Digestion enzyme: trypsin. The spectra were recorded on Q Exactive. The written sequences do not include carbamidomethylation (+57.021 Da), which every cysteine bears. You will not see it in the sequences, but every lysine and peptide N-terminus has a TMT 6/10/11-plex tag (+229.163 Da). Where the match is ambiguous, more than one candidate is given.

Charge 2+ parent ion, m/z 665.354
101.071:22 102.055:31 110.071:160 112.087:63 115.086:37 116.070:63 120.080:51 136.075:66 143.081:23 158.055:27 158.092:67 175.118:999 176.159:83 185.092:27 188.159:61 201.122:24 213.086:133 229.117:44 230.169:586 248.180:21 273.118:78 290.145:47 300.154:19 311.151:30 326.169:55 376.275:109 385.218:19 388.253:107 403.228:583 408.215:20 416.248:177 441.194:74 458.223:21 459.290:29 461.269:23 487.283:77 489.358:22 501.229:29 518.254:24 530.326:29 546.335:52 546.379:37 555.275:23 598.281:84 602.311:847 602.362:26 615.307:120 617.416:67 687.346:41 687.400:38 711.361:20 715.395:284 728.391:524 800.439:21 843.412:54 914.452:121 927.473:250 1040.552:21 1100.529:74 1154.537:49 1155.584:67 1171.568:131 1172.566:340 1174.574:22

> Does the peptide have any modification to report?
Modifications to report: none.

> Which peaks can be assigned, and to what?
112.087,imm(R-NH3)
158.092,y1-NH3
175.118,y1
185.092,internal-PD-CO
201.122,internal-DI-CO
213.086,internal-PD
229.117,internal-DI
230.169,whole tag
273.118,y2-NH3
290.145,y2
300.154,internal-ADI
326.169,internal-DIP
385.218,y3-H2O
388.253,a1
403.228,y3
416.248,b1
441.194,internal-DIPD
459.290,a2
487.283,b2
501.229,y4-NH3
518.254,y4
598.281,y5-NH3
602.311,b3
615.307,y5
687.400,a4
711.361,y6-NH3
715.395,b4
728.391,y6
843.412,y7
914.452,y8
927.473,b6
1040.552,b7
1155.584,b8

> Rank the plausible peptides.
WADIPDIDR
Reliability: high

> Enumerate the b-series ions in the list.
b1, b2, b3, b4, b6, b7 and b8.